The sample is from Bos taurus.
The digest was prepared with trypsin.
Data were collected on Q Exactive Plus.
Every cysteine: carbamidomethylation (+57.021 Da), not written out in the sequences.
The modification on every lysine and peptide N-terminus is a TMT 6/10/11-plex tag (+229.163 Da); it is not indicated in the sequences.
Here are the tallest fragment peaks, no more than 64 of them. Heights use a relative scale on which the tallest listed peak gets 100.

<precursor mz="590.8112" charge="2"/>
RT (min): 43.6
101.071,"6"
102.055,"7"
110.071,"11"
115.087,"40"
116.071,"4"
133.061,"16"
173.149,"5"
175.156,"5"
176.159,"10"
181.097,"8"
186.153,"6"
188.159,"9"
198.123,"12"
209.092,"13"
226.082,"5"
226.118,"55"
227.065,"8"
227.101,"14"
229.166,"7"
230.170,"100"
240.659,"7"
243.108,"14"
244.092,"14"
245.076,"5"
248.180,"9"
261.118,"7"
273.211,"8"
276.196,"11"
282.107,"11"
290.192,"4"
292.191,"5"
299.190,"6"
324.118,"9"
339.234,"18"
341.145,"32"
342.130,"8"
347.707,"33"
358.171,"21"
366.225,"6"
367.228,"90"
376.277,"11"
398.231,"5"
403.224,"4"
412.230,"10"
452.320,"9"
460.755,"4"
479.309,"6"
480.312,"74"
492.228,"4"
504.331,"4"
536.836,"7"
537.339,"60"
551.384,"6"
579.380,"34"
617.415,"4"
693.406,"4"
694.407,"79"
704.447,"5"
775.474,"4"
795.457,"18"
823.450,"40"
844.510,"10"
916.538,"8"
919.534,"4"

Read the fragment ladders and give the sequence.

Neutral mass 1179.608 Da (precursor m/z 590.8112, 2+).

y ions read from the C-terminal end; the starting point is water plus a proton (19.018):
y1 133.061: +114.043 = N
y2 261.118: +128.057 = Q
y3 358.171: +97.053 = P
From the final y ion to the whole peptide (MH+): 822.44 = an unresolved gap

b ladder as read from the N-terminus, with a proton (1.007) as the base:
b1 367.228: +366.221 = H with the terminal +229.16
b2 480.312: +113.084 = L/I
b3 579.380: +99.068 = V
b4 694.407: +115.027 = D
b5 823.450: +129.043 = E
Step from the final b ion to the whole peptide (MH+ - H2O): 339.15 = an unresolved gap

The peptide matched here is HLVDEPQN; its mass is calculated as 1179.609 Da. The masses do not tell L from I, so that choice is not read from the ladders.

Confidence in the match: 99%
Ions assigned: 133.061: y1, 261.118: y2, 358.171: y3, 367.228: b1, 480.312: b2, 579.380: b3, 694.407: b4, 347.707: b4++, 823.450: b5, 412.230: b5++, 460.755: b6++, 243.108: y2-H2O, 244.092: y2-NH3, 341.145: y3-NH3, 403.224: b5-H2O++, 339.234: a1, 452.320: a2, 551.384: a3, 795.457: a5, 198.123: internal PQ-CO, 209.092: internal EP-H2O, 226.118: internal PQ, 227.065: internal DE-H2O, 227.101: internal EP, 245.076: internal DE, 324.118: internal DEP-H2O, 342.130: internal DEP, 101.071: immonium Q, 102.055: immonium E, 110.071: immonium H, 230.170: intact tag